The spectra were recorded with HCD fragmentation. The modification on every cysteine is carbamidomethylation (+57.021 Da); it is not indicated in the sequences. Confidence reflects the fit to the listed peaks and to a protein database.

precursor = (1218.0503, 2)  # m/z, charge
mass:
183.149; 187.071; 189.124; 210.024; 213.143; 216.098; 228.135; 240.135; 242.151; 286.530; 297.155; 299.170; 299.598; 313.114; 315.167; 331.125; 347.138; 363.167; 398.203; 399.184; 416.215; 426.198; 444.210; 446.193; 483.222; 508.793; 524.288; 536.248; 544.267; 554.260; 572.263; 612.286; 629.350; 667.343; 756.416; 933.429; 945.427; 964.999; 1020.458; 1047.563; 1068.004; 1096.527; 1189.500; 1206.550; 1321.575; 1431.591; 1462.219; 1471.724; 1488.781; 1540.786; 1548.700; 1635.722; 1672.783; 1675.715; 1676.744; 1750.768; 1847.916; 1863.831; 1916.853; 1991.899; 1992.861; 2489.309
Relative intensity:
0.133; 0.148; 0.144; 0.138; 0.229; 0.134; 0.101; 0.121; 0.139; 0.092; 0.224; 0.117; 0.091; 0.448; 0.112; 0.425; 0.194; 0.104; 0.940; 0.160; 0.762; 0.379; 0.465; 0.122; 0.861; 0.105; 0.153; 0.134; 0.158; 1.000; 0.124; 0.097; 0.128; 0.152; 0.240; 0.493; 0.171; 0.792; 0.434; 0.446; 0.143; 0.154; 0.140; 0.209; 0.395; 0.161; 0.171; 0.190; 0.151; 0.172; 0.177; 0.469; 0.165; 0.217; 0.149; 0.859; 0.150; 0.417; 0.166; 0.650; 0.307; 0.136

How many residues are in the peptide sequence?
23 residues.

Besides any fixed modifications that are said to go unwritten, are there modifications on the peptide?
No.

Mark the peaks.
{"554.26": "b7-H2O", "483.22": "b6-H2O", "1750.77": "y15", "416.22": "a5", "1991.90": "y18", "933.43": "y8", "1635.72": "y14", "444.21": "b5", "313.11": "b4-H2O", "1020.46": "y9", "331.13": "b4", "1863.83": "y16", "1321.58": "y11", "426.20": "b5-H2O", "297.16": "int. SNL-H2O", "1206.55": "y10", "347.14": "int. TNM", "1548.70": "y13", "1916.85": "y17-H2O", "1096.53": "b12-H2O", "667.34": "b8-H2O", "187.07": "b2", "189.12": "y2", "1189.50": "y10-NH3", "242.15": "int. IGA", "216.10": "int. TN", "572.26": "b7", "299.17": "int. GIGA", "315.17": "int. SNL", "363.17": "int. NFT", "228.14": "int. NL"}

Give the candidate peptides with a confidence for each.
EGSGIGAIDSNLDWSHNFTNMLG
Assignment confidence: very high

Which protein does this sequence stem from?
Citrate synthase, mitochondrial (CS, O75390), residues 223 to 245.

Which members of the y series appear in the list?
y2, y8, y9, y10, y11, y13, y14, y15, y16 and y18.

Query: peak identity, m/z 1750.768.
That's y15 at m/z 1750.768, in other words the last 15 residues (DSNLDWSHNFTNMLG), charge 1+.

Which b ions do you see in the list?
b2, b4, b5 and b7.